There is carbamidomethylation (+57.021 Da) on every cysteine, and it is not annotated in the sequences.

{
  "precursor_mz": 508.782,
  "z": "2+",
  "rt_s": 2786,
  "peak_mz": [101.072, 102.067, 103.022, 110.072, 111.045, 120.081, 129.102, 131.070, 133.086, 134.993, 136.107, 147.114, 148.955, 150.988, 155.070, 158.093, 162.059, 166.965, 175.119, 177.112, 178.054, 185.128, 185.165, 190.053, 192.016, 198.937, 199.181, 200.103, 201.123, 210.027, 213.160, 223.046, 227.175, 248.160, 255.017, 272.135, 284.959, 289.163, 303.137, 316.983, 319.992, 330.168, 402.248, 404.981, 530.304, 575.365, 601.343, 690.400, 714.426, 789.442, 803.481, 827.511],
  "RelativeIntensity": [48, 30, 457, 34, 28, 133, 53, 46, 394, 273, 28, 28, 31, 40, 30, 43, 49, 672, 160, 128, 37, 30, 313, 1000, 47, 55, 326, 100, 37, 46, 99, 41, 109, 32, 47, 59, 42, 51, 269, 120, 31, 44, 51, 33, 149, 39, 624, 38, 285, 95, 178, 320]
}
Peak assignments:
ion	m/z
imm Q	101.072
y1-NH3	158.093
a1	162.059
y1	175.119
int LA	185.128
b1	190.053
int LL-CO	199.181
int AQ	200.103
int LL	227.175
y2-NH3	272.135
y2	289.163
b2	303.137
y3	402.248
y4	530.304
y5	601.343
y6	714.426
y7	827.511
Likeliest peptide: [Acetyl]-M[Oxidation]LLAQINR (0.99)
Monoisotopic mass: 1015.5485 Da
Bond coverage: 7 of 7
From protein: Zinc finger protein 143 (Znf143, O70230)
Position in protein: 1-8
Taxon: Mus musculus
Neutral mass: 1015.549 Da

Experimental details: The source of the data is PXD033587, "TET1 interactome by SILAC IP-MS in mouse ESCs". The sample under study is from Mus musculus. The study asks whether TET1 has catalytic activity-independent functions at bivalent genes in mouse embryonic stem cells by mapping its protein interactome. FLAG-tagged TET1 immunoprecipitates were compared with empty-vector immunoprecipitates by SILAC, in two label-swapped biological replicates. Experimental condition: material: embryonic stem cells; silac mix: Tet1 FLAG IP (light) vs empty vector IP (heavy). The protease used was trypsin. Instrument and fragmentation method: LTQ Orbitrap Velos, HCD.